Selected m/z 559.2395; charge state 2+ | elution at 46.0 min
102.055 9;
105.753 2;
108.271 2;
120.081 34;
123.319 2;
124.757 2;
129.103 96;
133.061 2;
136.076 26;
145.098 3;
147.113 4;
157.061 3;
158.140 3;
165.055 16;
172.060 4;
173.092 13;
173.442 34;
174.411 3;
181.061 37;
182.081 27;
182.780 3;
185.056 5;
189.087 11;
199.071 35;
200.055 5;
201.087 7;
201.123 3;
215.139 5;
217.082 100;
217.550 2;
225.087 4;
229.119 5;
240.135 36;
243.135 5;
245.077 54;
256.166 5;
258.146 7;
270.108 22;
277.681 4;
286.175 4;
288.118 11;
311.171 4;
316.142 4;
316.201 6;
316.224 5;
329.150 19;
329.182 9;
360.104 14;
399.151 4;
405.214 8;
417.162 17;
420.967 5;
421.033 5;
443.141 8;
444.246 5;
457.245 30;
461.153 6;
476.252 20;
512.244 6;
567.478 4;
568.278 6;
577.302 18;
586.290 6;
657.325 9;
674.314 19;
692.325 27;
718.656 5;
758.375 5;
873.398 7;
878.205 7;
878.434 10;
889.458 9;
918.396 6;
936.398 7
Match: DEDTAEKFY (confidence 99%)
Chemical formula: C49H68N10O20; Monoisotopic mass: 1116.4611 Da; Precursor error: +3.0 ppm; Explained intensity: 47%; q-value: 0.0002; Organism: Homo sapiens; Neutral mass: 1116.464 Da; Stretches of unproven order: D1-E2
Annotated peaks:
182.08 → y1
329.15 → y2
457.25 → y3
586.29 → y4
657.33 → y5
758.38 → y6
873.40 → y7
245.08 → b2
360.10 → b3
461.15 → b4
936.40 → b8
568.28 → y4-18
443.14 → b4-18
217.08 → a2
270.11 → internal DTA-18
288.12 → internal DTA
311.17 → internal AEK-18
329.18 → internal AEK
405.21 → internal EKF
417.16 → internal EDTA
476.25 → internal AEKF
102.06 → imm E
120.08 → imm F
136.08 → imm Y

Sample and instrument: The sample under study is from Homo sapiens. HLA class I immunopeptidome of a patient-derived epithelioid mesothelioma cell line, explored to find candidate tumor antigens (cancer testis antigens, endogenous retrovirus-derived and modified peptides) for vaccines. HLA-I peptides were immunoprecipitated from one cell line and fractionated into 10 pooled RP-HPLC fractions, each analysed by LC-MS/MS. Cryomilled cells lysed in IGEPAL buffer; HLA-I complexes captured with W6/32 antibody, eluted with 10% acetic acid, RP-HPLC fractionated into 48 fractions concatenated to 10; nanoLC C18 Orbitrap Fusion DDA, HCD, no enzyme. There was no protease digestion in this experiment. For these measurements the instrument was Orbitrap Fusion.